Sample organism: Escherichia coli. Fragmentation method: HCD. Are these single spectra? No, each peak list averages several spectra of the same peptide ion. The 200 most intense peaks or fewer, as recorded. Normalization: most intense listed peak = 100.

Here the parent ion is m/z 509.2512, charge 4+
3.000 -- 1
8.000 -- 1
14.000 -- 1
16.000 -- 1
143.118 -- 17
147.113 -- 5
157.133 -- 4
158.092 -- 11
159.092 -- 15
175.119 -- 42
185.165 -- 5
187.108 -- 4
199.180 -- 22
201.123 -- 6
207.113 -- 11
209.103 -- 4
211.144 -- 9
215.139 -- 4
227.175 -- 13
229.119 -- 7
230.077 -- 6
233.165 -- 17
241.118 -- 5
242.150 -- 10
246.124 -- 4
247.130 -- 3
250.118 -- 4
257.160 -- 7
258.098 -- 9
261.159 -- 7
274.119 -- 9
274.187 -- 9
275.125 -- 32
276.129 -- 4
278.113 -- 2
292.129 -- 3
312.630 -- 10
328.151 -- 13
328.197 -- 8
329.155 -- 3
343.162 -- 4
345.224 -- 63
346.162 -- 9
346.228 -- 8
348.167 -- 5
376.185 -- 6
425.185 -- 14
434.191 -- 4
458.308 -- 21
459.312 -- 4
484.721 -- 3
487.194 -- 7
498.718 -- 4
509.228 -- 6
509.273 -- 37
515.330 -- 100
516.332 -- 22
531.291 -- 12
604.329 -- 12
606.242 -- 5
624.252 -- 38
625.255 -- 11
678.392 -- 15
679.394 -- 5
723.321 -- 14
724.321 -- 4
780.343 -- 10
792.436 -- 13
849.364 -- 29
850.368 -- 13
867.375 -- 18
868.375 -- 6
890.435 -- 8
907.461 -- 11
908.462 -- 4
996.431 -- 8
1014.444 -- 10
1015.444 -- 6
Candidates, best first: {"HHAYDVGSFLDNYGIAVR": "very strong, 99%"}
Calculated mass: 2032.9755 Da
Explained intensity: 77%
Cleavages seen: 15 of 17
Protein: Cysteine desulfurase (sufS, P77444)
Organism: Escherichia coli
Stretches of unproven order: Y4-D5
Marked peaks: y1-NH3 = 158.092; y1 = 175.119; int LD-CO = 201.123; int HA = 209.103; int LD = 229.119; int DN = 230.077; int FL-CO = 233.165; int GIA = 242.150; int NY-CO = 250.118; y2-NH3 = 257.160; int FL = 261.159; int GSF-H2O = 274.119; y2 = 274.187; b2 = 275.125; b2 iso1 = 276.129; int NY = 278.113; int GSF = 292.129; b5++ = 312.630; b3-H2O = 328.151; y3-NH3 = 328.197; b3-H2O iso1 = 329.155; int LDN = 343.162; y3 = 345.224; b3 = 346.162; y3 iso1 = 346.228; int FLD = 376.185; b8-H2O++ = 425.185; b8++ = 434.191; y4 = 458.308; y4 iso1 = 459.312; int HAYD = 487.194; b9-H2O++ = 498.718; y5 = 515.330; y5 iso1 = 516.332; b5-H2O = 606.242; b5 = 624.252; b5 iso1 = 625.255; y6 = 678.392; y6 iso1 = 679.394; b6 = 723.321; b6 iso1 = 724.321; b7 = 780.343; y7 = 792.436; b8-H2O = 849.364; b8-H2O iso1 = 850.368; b8 = 867.375; b8 iso1 = 868.375; y8-NH3 = 890.435; y8 = 907.461; y8 iso1 = 908.462; b9-H2O = 996.431; b9 = 1014.444; b9 iso1 = 1015.444